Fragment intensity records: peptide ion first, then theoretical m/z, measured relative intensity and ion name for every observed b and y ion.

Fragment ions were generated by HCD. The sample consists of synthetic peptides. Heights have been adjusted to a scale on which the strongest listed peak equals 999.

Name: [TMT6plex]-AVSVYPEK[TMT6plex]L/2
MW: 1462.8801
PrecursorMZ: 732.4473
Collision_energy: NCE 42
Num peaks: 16
301.2073 999 b1
358.2312 20 y4 2+
400.2757 549 b2
487.3078 959 b3
489.3598 340 y2
586.3762 629 b4
618.4024 60 y3
666.9000 30 b8 2+
715.4551 859 y4
749.4395 370 b5
846.4922 10 b6
878.5185 230 y5
975.5349 40 b7
977.5869 40 y6
1064.6189 80 y7
1163.6874 30 y8

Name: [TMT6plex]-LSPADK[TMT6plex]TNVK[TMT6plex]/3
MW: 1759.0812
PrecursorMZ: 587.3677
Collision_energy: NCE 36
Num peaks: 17
343.2543 330 b1
376.2757 320 y1
430.2863 330 b2
475.3441 80 y2
524.3500 999 y5 2+
535.8342 80 b6 2+
581.8635 60 y6 2+
586.3580 70 b7 2+
589.3871 90 y3
598.3762 40 b4
617.3820 40 y7 2+
643.3795 130 b8 2+
665.9084 519 y8 2+
690.4348 100 y4
692.9136 90 b9 2+
709.4244 519 y9 2+
713.4031 390 b5

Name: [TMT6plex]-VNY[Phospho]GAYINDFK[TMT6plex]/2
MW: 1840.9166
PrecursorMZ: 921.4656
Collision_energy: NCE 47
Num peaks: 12
329.2386 999 b1
376.2757 609 y1
443.2816 819 b2
523.3442 829 y2
638.3711 120 y3
686.3112 210 b3
743.3327 370 b4
752.4140 140 y4
814.3698 280 b5
865.4981 50 y5
977.4331 120 b6
1028.5614 40 y6

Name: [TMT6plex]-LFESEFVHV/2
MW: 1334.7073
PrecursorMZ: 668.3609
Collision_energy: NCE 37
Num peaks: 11
255.1452 999 y2
343.2543 210 b1
354.2136 60 y3
490.3227 90 b2
501.2820 20 y4
609.8215 30 b8 2+
619.3653 220 b3
706.3973 150 b4
835.4399 999 b5
982.5083 759 b6
1081.5768 280 b7

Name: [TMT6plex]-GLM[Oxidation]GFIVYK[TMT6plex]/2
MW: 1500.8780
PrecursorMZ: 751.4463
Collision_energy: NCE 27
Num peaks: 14
287.1917 220 b1
376.2757 999 y1
400.2757 779 b2
539.3391 949 y2
547.3112 380 b3
604.3326 140 b4
638.4075 789 y3
864.4851 430 b6
898.5599 150 y5
955.5814 410 y6
963.5535 410 b7
1102.6168 210 y7
1126.6168 260 b8
1215.7009 70 y8

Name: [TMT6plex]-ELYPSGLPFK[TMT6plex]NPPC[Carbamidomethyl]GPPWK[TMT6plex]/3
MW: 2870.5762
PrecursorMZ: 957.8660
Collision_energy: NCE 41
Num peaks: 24
330.2076 40 y3 2+
359.2128 999 b1
376.2757 410 y1
378.7339 80 y4 2+
472.2969 859 b2
535.7864 40 y7 2+
562.3550 80 y2
584.3127 130 y8 2+
635.3602 679 b3
659.4078 300 y3
732.4130 30 b4
756.4606 420 y4
795.9684 70 b10 2+
813.4821 310 y5
819.4450 60 b5
852.9899 90 b11 2+
876.4664 240 b6
901.5163 20 b12 2+
942.0237 30 y12 2+
973.5127 110 y6
989.5505 190 b7
1070.5654 240 y7
1167.6182 350 y8
1233.6716 30 b9

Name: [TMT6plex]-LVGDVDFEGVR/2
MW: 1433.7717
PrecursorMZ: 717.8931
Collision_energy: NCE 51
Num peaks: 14
175.1190 999 y1
274.1874 70 y2
331.2088 480 y3
343.2543 759 b1
442.3227 220 b2
460.2514 60 y4
499.3441 130 b3
607.3198 320 y5
614.3711 729 b4
713.4395 70 b5
722.3468 30 y6
821.4152 60 y7
828.4664 350 b6
975.5349 10 b7

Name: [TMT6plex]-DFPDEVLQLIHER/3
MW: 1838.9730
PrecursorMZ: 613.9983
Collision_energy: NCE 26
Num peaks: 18
175.1190 133 y1
304.1616 133 y2
398.2272 133 y6 2+
441.2205 333 y3
454.7693 333 y7 2+
492.2656 133 b2
504.3035 133 y8 2+
554.3045 533 y4
568.8248 67 y9 2+
667.3886 599 y5
704.3453 266 b4
768.9166 133 b11 2+
795.4471 733 y6
833.3879 932 b5
908.5312 466 y7
932.4563 999 b6
1045.5403 266 b7
1173.5989 67 b8

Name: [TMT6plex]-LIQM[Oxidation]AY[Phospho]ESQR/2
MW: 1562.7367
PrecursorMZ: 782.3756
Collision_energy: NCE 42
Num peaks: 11
175.1190 589 y1
303.1775 160 y2
343.2543 999 b1
390.2096 310 y3
456.3383 519 b2
519.2521 70 y4
584.3969 330 b3
731.4323 40 b4
762.2818 50 y5
802.4694 40 b5
833.3189 120 y6

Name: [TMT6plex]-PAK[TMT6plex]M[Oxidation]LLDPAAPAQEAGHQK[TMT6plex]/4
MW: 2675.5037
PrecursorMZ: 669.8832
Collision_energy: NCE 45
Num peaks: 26
257.1555 42 y5 3+
321.2003 187 y3 2+
349.7110 83 y4 2+
376.2757 999 y1
378.2626 270 b3 2+
385.2296 62 y5 2+
398.2601 83 b2
451.7803 187 b4 2+
504.3343 999 y2
508.3224 187 b5 2+
549.2987 42 y8 2+
564.8644 104 b6 2+
597.8251 104 y9 2+
622.3779 874 b7 2+
633.3436 42 y10 2+
641.3932 229 y3
670.9042 83 b8 2+
698.4147 395 y4
706.4228 270 b9 2+
741.9413 146 b10 2+
755.5180 62 b3
769.4518 250 y5
898.4944 187 y6
1026.5530 62 y7
1097.5901 83 y8
1194.6428 166 y9

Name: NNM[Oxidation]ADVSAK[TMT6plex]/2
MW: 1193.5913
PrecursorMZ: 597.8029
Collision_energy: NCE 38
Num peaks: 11
229.0931 230 b2
376.1285 220 b3
376.2757 280 y1
447.1656 40 b4
447.3128 360 y2
534.3448 999 y3
562.1926 50 b5
633.4133 420 y4
748.4402 400 y5
819.4774 340 y6
966.5128 30 y7

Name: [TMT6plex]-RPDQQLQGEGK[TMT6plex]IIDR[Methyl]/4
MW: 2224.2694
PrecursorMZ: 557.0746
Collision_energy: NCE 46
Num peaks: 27
189.1346 719 y1
193.6393 50 b1 2+
299.6791 999 b3 2+
304.1616 60 y2
363.7084 120 b4 2+
386.2713 70 b1
417.2456 70 y3
427.7377 230 b5 2+
472.8082 90 y6 2+
483.3241 20 b2
484.2798 80 b6 2+
530.3297 60 y4
537.3295 10 y7 2+
548.3090 60 b7 2+
565.8402 130 y8 2+
565.9896 40 b11 3+
576.8198 30 b8 2+
598.3510 180 b3
629.8694 60 y9 2+
641.3411 30 b9 2+
669.8518 20 b10 2+
686.4115 40 y10 2+
726.4096 50 b4
814.4701 20 y12 2+
854.4682 50 b5
967.5522 20 b6
1130.6731 10 y8

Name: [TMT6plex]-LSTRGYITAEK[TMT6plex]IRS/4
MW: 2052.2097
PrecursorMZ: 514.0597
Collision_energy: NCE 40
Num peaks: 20
343.2543 272 b1
344.2212 363 b4 2+
366.7501 272 y4 2+
430.2863 272 b2
431.2714 91 y5 2+
454.2636 272 b6 2+
466.7899 272 y6 2+
508.3016 91 y11 3+
510.8056 182 b7 2+
517.3138 999 y7 2+
531.3340 182 b3
560.3346 908 b11 3+
561.3295 272 b8 2+
570.9949 182 y13 3+
573.8558 545 y8 2+
596.8480 272 b9 2+
598.0293 454 b12 3+
655.3875 182 y9 2+
661.3693 272 b10 2+
683.8983 454 y10 2+